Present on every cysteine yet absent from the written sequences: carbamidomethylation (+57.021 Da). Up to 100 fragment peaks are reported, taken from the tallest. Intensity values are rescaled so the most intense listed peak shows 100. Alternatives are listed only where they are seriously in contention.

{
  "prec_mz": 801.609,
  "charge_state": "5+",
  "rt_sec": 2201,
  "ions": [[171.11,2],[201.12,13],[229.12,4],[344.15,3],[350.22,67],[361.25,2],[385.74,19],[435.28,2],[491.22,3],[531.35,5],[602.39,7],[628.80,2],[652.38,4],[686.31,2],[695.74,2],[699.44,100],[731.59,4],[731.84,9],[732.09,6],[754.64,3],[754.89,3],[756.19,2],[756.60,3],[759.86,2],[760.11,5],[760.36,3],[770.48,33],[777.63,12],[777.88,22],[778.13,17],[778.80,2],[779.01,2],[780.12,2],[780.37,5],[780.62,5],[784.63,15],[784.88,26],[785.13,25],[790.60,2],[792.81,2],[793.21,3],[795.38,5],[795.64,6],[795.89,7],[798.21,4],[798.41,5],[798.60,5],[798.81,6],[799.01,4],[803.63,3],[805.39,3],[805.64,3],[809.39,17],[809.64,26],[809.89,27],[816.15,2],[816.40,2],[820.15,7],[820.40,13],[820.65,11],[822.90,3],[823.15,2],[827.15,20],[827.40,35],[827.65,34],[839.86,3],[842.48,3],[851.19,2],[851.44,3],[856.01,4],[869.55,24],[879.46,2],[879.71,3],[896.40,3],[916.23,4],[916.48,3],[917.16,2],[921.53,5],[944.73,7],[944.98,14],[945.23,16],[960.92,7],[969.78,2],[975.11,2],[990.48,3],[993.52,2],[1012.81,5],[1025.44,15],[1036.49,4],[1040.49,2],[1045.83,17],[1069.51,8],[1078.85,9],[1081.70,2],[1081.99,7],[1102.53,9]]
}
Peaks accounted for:
mz,ion
361.25,y3 +TLK
531.35,y5 +GI
602.39,y6 +A
699.44,y7 +P
350.22,y7++
770.48,y8 +A
385.74,y8++
869.55,y9 +V
435.28,y9++
1081.70,y11 +LV
856.01,y16++
921.53,y17++ +M
652.38,y18+++ +I
229.12,b2 +DI
344.15,b3 +D
491.22,b4 +F
990.48,b8
628.80,b10++ +EH
686.31,b11++ +D
839.86,b13++ +CF
896.40,b14++ +L
960.92,b15++ +E
1025.44,b16++ +E
1081.99,b17++ +I
975.11,b23+++
1012.81,b24+++ +L
1045.83,b25+++ +V
1078.85,b26+++ +V
1102.53,b27+++ +A
201.12,a2
798.21,precursor-NH3^5
171.11,internal VA
798.41,precursor-NH3^5 M+1
798.60,precursor-NH3^5 M+2
798.81,precursor-NH3^5 M+3
Possible identities:
* DIDFLKEEEHDCFLEEIMTKREDLVVAPAGITLK | 99%
Mods: only the fixed ones | Explained intensity: 45% | Bonds covered: 20 of 33 | Protein match: Inosine-5'-monophosphate dehydrogenase 2 (IMPDH2, P12268) | Species: Homo sapiens | Measured neutral mass: 4003.009 Da | Order not shown by the fragments: D1-I2, L5-E8, E9-H10, C12-F13, T19-D23, G30-I31, T32-K34

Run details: The analysed material came from Homo sapiens. The sample: clinical group: histologically normal; time: fetal; material: ovary; extract: basic reversed-phase peptide fractionation; method: basic reversed-phase fractionation, LTQ Orbitrap Velos; fraction: 21. The enzyme used for digestion was trypsin. Fragment ions were generated by HCD.